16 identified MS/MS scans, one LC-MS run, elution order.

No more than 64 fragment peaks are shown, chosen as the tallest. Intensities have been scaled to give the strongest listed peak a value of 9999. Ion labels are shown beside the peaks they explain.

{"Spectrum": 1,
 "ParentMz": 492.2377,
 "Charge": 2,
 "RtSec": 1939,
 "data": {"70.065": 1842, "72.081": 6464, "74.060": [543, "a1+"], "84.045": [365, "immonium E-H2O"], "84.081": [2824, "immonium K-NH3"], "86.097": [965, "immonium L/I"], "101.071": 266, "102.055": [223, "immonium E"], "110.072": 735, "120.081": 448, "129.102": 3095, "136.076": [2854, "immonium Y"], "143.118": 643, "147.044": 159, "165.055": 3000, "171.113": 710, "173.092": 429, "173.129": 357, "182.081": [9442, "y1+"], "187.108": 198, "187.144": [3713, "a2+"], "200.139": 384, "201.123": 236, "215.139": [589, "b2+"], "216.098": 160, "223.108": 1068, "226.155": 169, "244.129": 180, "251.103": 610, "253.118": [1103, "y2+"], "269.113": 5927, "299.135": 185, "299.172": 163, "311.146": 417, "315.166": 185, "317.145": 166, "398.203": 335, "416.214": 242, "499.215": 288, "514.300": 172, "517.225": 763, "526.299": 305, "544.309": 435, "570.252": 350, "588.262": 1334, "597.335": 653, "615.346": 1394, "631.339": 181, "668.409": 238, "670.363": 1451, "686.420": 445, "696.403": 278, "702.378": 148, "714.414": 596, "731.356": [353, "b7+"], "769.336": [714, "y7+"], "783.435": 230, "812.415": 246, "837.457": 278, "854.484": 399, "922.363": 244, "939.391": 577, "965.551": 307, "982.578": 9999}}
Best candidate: TIKDGSEAY (prob. 85%)
Modifications: none
Backbone bonds with an ion: 3 of 8
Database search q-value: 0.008
Observed mass: 982.461 Da
Order taken from the database: T1-I2, K3-E7
Probably co-isolated: VAKTNTVSY/2 at m/z 491.76, with 171.11 = b2+, 269.11 = y2+, 514.30 = b5+, 615.35 = b6+, 714.41 = b7+, 812.42 = y7+

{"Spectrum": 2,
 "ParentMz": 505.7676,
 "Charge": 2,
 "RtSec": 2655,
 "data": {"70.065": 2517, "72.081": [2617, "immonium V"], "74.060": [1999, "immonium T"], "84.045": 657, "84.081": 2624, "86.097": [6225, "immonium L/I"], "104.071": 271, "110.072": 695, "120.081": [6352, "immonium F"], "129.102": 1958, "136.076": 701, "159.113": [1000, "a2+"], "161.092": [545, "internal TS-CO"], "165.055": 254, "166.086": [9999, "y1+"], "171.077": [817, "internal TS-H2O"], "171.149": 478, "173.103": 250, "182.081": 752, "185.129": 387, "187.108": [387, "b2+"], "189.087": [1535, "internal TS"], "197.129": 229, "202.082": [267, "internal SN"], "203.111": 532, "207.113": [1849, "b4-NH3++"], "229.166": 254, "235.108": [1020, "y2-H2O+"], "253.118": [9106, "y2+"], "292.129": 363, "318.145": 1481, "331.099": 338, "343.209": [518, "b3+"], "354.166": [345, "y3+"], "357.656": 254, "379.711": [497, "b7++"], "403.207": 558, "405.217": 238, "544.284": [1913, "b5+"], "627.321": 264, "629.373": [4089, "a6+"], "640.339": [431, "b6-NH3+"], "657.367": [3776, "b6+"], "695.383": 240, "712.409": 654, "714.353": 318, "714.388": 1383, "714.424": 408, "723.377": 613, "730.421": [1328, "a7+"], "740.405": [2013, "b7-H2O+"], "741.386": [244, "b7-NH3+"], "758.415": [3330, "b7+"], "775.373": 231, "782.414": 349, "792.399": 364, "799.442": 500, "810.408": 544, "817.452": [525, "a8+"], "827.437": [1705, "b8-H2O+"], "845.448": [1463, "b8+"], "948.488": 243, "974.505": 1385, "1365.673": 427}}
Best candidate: SVRSNLTSF (prob. 99%)
Modifications: none
Backbone bonds with an ion: 6 of 8
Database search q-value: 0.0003
Observed mass: 1009.521 Da
Order taken from the database: S1-V2, S4-N5

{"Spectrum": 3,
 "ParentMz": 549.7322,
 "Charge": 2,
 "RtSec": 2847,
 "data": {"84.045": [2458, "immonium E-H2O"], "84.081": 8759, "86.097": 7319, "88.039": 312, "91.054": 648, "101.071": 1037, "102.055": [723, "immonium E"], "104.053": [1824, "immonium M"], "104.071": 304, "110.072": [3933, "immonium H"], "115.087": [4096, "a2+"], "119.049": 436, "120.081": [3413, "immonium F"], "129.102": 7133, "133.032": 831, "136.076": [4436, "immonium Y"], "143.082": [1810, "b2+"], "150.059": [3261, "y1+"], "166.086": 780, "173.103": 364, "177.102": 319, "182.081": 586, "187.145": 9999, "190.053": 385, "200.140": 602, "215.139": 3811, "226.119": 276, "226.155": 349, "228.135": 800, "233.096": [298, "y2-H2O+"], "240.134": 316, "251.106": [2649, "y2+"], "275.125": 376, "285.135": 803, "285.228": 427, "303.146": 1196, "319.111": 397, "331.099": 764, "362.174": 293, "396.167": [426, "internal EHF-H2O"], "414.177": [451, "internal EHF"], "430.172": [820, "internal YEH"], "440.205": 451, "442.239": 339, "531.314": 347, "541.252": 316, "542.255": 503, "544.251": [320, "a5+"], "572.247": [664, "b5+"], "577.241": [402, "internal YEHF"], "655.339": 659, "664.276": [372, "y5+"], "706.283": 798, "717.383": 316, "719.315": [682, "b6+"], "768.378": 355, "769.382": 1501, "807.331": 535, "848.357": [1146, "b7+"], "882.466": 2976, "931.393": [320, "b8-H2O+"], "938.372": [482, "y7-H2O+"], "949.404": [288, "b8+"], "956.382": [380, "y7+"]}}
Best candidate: AAYEHFETM (prob. 99%)
Modifications: none
Backbone bonds with an ion: 6 of 8
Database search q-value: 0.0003
Observed mass: 1097.450 Da
Order taken from the database: Y3-E4

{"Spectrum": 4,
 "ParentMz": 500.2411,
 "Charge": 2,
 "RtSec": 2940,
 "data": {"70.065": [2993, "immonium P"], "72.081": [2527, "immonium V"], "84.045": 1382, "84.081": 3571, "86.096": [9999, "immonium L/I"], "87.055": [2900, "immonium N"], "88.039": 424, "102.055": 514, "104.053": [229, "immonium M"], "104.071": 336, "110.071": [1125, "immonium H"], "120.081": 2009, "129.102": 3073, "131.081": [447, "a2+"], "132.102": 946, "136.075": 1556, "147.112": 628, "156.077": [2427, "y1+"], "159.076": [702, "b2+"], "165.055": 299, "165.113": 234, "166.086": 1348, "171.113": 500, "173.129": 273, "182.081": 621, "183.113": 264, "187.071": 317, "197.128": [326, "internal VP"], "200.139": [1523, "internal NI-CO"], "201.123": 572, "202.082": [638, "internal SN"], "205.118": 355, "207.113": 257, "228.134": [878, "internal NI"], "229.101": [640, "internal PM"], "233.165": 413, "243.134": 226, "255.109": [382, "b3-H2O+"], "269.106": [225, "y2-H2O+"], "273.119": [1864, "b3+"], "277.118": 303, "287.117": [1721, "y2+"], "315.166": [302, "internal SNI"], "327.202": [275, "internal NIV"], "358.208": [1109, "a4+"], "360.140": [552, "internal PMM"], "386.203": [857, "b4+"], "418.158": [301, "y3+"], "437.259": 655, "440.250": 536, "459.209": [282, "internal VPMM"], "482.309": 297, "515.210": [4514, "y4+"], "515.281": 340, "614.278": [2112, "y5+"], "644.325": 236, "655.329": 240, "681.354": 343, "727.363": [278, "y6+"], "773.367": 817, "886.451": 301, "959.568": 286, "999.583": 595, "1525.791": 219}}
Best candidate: ASNIVPMMH (prob. 99%)
Modifications: none
Backbone bonds with an ion: 7 of 8
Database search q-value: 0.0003
Observed mass: 998.468 Da
Order taken from the database: A1-S2

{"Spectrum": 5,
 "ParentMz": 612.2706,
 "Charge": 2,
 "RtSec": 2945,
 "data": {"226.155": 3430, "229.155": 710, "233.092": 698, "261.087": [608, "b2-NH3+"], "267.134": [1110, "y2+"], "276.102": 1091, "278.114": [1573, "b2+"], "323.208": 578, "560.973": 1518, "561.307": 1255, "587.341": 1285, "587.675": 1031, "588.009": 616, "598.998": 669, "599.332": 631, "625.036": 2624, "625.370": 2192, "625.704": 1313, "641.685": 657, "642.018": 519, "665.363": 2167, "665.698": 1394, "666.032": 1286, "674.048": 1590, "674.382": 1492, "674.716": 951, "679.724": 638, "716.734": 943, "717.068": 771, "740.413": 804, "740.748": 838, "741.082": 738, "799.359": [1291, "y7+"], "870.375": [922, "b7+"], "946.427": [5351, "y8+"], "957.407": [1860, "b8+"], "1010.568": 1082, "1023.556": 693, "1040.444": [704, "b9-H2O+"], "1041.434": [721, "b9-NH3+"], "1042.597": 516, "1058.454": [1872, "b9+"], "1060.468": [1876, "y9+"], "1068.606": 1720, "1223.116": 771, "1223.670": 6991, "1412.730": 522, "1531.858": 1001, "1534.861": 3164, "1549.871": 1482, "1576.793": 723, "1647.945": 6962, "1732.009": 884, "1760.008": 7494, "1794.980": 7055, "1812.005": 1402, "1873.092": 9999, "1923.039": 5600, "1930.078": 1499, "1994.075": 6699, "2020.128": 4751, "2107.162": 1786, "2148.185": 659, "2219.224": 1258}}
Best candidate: YNFDRSSSTF (prob. 90%)
Modifications: none
Backbone bonds with an ion: 6 of 9
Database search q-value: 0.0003
Observed mass: 1222.527 Da
Order taken from the database: D4-S7

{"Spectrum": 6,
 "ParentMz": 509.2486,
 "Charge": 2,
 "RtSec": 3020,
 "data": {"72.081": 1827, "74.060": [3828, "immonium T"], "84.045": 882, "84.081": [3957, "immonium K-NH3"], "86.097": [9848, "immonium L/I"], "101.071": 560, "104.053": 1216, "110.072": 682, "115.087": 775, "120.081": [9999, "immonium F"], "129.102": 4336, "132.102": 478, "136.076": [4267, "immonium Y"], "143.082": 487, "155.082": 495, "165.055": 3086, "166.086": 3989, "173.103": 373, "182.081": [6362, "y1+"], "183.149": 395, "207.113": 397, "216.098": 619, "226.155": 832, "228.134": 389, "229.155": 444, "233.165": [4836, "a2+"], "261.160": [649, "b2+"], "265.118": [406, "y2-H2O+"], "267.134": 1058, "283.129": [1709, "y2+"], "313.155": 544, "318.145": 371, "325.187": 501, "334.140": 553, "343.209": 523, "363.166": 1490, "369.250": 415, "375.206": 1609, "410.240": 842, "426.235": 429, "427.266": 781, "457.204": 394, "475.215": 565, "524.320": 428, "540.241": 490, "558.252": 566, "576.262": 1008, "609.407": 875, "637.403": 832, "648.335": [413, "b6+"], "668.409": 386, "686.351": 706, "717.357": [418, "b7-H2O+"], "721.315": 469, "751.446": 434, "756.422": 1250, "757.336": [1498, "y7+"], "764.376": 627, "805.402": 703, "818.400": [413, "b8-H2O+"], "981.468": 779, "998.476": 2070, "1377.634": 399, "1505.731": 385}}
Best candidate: FIKDGSSTY (prob. 99%)
Modifications: none
Backbone bonds with an ion: 4 of 8
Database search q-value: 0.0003
Observed mass: 1016.483 Da
Order taken from the database: F1-I2, K3-S6

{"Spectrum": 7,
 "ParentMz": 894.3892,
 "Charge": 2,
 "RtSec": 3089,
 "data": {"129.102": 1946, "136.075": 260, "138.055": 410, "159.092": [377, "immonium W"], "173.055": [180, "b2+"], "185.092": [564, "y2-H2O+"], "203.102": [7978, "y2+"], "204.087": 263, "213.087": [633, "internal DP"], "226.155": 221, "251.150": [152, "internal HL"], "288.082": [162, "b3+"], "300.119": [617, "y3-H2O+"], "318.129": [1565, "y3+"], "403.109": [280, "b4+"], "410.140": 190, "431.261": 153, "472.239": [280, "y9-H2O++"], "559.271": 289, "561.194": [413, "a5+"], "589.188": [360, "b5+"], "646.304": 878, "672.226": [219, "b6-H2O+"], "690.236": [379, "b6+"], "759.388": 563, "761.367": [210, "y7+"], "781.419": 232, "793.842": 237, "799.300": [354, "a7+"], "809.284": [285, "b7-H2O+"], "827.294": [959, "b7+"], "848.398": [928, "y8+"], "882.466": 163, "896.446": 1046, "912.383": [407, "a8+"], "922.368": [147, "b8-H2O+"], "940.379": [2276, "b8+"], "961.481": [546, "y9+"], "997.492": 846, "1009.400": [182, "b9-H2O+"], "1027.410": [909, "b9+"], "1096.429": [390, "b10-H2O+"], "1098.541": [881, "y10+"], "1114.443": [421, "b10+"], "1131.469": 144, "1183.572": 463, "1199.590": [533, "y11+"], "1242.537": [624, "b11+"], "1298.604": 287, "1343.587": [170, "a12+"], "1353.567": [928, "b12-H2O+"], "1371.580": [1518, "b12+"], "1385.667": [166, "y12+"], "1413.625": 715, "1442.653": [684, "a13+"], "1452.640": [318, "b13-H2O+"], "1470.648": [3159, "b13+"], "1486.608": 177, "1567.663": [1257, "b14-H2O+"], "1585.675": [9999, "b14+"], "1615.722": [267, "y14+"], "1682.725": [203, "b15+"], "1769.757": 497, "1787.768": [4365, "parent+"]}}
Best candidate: GDDDWTHLSSKEVDPS (prob. 99%)
Modifications: none
Backbone bonds with an ion: 14 of 15
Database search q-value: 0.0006
Observed mass: 1786.764 Da
Order taken from the database: G1-D2

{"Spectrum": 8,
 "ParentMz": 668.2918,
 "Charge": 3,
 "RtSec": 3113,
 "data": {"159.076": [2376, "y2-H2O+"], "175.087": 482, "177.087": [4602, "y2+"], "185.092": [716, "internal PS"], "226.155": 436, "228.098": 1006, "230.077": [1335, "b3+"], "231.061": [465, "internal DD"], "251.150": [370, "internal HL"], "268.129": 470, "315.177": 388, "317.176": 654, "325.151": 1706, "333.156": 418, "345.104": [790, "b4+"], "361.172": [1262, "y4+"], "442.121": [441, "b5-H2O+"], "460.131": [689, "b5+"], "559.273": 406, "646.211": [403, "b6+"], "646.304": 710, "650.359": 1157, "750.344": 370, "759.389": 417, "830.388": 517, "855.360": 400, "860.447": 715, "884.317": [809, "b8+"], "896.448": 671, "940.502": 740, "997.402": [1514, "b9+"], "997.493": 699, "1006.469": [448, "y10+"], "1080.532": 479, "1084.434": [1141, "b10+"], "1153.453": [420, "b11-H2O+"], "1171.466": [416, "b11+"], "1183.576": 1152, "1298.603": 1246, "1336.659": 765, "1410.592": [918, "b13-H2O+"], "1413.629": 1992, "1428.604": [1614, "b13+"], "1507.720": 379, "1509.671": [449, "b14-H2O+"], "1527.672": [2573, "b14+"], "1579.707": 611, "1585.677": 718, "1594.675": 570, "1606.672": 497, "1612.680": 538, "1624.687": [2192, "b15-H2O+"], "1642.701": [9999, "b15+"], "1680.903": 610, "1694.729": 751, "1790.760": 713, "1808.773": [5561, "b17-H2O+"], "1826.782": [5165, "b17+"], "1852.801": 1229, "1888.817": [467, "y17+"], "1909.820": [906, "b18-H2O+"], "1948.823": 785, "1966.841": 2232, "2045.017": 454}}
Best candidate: GGDDDWTHLSSKEVDPSTG (prob. 99%)
Modifications: none
Backbone bonds with an ion: 13 of 18
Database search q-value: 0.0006
Observed mass: 2001.854 Da
Order taken from the database: T7-H8, K12-E13, P16-S17, T18-G19

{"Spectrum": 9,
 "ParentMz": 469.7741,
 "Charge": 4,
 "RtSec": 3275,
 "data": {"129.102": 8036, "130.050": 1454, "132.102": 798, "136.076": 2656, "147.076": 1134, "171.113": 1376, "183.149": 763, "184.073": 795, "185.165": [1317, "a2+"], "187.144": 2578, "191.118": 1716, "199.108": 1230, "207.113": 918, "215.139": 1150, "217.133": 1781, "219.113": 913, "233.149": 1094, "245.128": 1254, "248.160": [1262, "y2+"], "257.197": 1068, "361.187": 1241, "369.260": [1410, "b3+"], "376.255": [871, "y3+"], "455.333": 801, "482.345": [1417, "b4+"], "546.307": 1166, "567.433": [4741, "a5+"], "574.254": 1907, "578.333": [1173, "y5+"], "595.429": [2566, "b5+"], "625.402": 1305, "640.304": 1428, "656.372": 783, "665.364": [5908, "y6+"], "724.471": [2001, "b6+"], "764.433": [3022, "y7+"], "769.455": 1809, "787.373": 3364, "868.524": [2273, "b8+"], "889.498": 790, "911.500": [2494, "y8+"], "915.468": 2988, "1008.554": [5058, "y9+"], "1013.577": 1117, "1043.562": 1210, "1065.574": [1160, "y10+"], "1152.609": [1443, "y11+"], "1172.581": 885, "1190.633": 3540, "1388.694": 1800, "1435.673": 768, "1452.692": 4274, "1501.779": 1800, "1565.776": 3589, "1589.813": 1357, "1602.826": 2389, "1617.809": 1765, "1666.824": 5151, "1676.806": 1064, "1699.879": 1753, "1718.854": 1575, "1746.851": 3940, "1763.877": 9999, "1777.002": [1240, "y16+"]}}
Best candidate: VLRILESGPFVSCVKKT (prob. 99%)
Modifications: none
Backbone bonds with an ion: 13 of 16
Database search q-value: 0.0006
Observed mass: 1875.067 Da
Order taken from the database: L2-R3, C13-V14, K16-T17

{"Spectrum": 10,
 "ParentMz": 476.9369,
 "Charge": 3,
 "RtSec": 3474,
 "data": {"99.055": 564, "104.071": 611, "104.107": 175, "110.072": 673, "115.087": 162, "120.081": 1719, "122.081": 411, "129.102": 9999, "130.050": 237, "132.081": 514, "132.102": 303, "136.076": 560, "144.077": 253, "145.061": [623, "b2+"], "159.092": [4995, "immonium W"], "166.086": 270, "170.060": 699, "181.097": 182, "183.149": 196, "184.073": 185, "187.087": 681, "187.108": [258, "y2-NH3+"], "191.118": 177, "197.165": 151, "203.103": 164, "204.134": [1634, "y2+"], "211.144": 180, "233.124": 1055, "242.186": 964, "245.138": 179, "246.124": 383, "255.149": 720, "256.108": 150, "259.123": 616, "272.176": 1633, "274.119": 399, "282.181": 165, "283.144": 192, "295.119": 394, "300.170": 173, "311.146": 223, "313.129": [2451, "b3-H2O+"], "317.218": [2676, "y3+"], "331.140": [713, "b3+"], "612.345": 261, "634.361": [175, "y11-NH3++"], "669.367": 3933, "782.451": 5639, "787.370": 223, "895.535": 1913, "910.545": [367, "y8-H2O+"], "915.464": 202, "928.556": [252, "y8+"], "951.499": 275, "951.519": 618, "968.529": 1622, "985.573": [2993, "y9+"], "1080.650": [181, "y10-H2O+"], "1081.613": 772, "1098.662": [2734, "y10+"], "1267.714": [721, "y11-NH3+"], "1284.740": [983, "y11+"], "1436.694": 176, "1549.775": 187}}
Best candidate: GSWIGLRNLDLKG (prob. 99%)
Modifications: none
Backbone bonds with an ion: 6 of 12
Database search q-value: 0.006
Observed mass: 1427.789 Da
Order taken from the database: G1-S2, L6-D10, K12-G13

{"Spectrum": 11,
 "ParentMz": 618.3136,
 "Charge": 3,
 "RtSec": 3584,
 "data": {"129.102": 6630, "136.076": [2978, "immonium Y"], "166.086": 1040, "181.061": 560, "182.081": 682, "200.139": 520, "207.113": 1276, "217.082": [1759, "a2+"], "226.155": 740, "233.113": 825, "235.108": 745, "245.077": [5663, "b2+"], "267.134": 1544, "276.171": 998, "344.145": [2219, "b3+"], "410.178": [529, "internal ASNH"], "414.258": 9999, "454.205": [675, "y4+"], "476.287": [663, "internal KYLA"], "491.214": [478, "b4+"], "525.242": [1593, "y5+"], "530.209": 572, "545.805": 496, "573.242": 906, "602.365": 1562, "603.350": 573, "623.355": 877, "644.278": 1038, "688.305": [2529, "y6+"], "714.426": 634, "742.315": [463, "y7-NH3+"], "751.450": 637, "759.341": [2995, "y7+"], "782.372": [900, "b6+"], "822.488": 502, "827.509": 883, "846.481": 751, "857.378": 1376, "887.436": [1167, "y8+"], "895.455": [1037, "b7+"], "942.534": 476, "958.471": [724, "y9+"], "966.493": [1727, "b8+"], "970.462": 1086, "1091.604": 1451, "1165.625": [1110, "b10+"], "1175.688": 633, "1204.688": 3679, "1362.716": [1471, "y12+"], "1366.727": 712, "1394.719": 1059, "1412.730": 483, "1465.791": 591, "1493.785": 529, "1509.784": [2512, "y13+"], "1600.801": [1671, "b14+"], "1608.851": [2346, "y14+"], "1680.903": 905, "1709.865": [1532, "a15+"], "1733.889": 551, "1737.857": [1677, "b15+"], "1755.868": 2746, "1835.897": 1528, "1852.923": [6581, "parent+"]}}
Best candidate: DEVFKYLAKAYASNHP (prob. 99%)
Modifications: none
Backbone bonds with an ion: 12 of 15
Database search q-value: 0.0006
Observed mass: 1851.919 Da
Order taken from the database: D1-E2, K5-Y6, S13-N14

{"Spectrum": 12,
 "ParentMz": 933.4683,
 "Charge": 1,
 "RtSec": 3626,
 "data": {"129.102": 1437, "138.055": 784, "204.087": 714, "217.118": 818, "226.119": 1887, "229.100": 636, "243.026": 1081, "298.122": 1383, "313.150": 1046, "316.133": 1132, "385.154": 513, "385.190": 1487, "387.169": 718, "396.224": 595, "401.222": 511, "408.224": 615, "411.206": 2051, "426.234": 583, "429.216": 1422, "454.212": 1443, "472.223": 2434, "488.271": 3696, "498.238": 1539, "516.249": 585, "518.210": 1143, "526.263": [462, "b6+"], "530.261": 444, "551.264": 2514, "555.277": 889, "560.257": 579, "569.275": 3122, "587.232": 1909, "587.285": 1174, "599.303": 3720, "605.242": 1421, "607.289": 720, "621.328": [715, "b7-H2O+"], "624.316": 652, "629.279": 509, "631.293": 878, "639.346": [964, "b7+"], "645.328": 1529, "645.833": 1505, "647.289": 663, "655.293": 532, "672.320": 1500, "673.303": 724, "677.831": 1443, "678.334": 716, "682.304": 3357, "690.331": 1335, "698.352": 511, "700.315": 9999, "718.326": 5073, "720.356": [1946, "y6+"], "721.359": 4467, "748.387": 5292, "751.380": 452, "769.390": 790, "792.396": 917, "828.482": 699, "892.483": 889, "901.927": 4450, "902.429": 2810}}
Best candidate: AAAPQSLEF (prob. 90%)
Modifications: none
Backbone bonds with an ion: 3 of 8
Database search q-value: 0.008
Observed mass: 932.461 Da
Order taken from the database: P4-S6, E8-F9
Probably co-isolated: MASPMSIPT/1 at m/z 934.44, with 217.12 = y2+, 387.17 = b4+, 518.21 = b5+, 605.24 = b6+, 645.33 = y6+, 718.33 = b7+

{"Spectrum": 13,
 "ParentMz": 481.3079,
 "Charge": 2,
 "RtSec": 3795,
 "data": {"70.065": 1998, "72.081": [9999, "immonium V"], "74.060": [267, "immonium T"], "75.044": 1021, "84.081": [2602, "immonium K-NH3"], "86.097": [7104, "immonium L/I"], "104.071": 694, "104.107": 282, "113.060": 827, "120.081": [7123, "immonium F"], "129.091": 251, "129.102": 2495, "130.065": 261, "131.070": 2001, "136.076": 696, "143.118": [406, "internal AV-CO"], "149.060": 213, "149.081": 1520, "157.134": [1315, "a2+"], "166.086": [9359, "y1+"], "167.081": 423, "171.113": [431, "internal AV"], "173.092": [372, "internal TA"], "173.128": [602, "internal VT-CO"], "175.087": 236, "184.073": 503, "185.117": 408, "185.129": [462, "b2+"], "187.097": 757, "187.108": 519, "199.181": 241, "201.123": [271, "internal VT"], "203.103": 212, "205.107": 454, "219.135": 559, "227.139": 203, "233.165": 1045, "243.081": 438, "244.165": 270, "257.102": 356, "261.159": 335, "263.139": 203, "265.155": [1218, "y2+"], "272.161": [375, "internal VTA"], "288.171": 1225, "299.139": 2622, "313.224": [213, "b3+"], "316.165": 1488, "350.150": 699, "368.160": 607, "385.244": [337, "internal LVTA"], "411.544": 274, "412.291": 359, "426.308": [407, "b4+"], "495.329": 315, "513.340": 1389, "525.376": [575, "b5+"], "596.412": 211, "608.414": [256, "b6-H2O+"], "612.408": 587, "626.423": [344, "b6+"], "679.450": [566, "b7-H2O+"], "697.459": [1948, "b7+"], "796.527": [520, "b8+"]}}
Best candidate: AIKLVTAVF (prob. 99%)
Modifications: none
Backbone bonds with an ion: 7 of 8
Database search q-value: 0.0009
Observed mass: 960.601 Da
Order taken from the database: A1-I2

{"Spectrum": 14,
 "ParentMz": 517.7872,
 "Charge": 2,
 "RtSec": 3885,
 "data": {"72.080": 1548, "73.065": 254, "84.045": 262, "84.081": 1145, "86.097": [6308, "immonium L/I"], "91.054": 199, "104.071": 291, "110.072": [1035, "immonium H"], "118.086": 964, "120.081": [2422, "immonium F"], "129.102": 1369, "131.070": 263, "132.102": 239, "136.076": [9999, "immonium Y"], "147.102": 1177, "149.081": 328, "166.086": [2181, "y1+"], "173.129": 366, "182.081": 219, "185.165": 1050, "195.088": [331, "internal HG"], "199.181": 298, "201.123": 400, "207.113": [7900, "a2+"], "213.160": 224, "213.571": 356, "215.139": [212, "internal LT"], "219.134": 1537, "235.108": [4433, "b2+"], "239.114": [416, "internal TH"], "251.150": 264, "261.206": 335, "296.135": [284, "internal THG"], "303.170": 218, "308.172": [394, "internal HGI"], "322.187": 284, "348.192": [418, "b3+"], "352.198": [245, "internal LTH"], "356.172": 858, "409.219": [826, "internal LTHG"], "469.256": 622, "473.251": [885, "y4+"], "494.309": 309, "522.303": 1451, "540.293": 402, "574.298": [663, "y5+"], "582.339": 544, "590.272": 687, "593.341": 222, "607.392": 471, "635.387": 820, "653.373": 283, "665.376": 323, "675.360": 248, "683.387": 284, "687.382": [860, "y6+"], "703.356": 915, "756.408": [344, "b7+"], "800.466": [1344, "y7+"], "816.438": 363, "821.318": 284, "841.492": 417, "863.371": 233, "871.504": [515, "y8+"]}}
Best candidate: YAILTHGIF (prob. 99%)
Modifications: none
Backbone bonds with an ion: 7 of 8
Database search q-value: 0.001
Observed mass: 1033.560 Da
Order taken from the database: H6-G7

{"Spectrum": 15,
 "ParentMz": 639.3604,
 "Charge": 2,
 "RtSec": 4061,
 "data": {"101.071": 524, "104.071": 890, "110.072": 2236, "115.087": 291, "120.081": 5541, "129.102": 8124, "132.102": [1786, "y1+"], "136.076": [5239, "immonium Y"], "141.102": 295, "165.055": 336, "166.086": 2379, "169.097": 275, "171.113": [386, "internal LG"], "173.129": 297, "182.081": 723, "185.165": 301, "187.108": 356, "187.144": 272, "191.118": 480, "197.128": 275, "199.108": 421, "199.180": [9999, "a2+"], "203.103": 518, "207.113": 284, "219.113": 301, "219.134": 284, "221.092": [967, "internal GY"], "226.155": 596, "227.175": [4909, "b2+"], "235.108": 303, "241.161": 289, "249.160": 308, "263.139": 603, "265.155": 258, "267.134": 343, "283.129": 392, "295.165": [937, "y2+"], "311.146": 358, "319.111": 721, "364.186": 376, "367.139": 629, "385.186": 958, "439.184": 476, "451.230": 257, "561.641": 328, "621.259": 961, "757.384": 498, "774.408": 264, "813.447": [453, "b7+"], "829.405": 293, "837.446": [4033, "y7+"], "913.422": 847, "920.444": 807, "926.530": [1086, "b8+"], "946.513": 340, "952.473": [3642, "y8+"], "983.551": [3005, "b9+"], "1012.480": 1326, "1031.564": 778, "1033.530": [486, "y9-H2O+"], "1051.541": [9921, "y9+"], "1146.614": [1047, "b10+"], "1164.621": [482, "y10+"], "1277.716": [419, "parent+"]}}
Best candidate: LIVDSRELGYL (prob. 99%)
Modifications: none
Backbone bonds with an ion: 8 of 10
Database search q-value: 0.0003
Observed mass: 1276.706 Da
Order taken from the database: S5-E7

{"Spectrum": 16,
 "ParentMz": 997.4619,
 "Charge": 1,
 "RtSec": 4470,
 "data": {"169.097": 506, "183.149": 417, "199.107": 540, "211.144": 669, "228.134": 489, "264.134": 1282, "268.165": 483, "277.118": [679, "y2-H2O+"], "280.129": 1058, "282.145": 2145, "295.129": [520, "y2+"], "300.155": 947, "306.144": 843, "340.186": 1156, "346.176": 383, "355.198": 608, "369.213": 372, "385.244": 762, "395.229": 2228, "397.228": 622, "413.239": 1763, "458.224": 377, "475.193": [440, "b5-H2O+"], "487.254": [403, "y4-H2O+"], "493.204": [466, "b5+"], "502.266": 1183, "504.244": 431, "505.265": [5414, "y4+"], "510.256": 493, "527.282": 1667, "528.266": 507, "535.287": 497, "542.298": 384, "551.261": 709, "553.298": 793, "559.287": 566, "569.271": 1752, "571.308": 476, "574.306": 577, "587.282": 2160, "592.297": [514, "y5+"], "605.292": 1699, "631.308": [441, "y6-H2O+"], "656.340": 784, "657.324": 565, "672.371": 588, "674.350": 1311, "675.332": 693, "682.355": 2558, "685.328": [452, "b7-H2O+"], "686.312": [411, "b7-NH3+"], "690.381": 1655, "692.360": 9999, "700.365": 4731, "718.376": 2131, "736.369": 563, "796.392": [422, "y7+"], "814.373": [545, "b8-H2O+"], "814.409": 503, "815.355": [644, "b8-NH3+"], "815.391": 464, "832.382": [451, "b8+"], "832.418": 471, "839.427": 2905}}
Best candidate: NSFGSPLEF (prob. 99%)
Modifications: none
Backbone bonds with an ion: 5 of 8
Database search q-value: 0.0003
Observed mass: 996.455 Da
Order taken from the database: N1-S2, F3-G4, P6-L7
Probably co-isolated: SAFPTTINF/1 at m/z 997.50, with 280.13 = y2+, 306.14 = b3+, 504.24 = b5+, 605.29 = b6+, 692.36 = y6+, 718.38 = b7+, 832.42 = b8+, 839.43 = y7+

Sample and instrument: The study's record names Homo sapiens and Human immunodeficiency virus 1. HLA class I-peptide complexes immunoprecipitated with W6/32 from infected cells, acid-eluted, RP-HPLC pre-fractionated into odd/even pools; nanoLC C18 60 min gradient, Q Exactive HF-X DDA, HCD. Take into account that no protease digestion was applied to these peptides.